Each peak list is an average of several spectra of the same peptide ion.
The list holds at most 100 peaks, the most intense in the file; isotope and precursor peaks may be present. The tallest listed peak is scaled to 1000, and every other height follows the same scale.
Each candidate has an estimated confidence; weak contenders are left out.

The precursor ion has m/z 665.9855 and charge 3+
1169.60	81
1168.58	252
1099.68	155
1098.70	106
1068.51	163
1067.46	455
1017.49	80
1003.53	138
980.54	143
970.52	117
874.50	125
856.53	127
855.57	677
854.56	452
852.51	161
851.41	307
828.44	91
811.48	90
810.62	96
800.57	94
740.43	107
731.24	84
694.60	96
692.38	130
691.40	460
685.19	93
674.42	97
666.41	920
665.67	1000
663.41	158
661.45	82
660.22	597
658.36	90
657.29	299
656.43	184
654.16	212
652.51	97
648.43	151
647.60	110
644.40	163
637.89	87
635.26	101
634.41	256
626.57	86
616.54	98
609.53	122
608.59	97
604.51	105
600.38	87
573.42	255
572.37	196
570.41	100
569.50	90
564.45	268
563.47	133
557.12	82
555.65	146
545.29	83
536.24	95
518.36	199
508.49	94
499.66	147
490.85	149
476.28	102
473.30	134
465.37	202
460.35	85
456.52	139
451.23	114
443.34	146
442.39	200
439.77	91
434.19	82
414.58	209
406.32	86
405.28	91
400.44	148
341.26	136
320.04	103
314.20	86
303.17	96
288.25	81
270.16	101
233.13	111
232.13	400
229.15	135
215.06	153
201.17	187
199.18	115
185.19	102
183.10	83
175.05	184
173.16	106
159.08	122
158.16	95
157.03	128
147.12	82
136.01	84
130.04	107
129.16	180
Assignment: RYVGSQHTSEWFNTAGR
Estimated confidence: very high
Mods: none | Molecular formula: C87H126N28O27 | Calculated monoisotopic mass: 1994.9347 Da | Explained intensity: 33%
Marked peaks: 129.16 a1+, 136.01 imm. Y, 159.08 imm. W, 175.05 y1+, 232.13 y2+, 303.17 y3+, 465.37 b8++, 476.28 b4+, 490.85 y8++, 518.36 y5+, 545.29 b5-H2O+, 564.45 b10-H2O++, 573.42 b10++, 657.29 b11-H2O++, 660.22 precursor-H2O+++, 663.41 a6+, 691.40 b6+, 692.38 b6+ isotope, 828.44 b7+, 851.41 y7+, 852.51 y7+ isotope, 980.54 y8+, 1067.46 y9+, 1068.51 y9+ isotope, 1168.58 y10+, 1169.60 y10+ isotope

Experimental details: The sample comes from Zea mays. The fragments were produced by HCD. Low-resolution MS/MS; allow 0.5 m/z on fragment masses.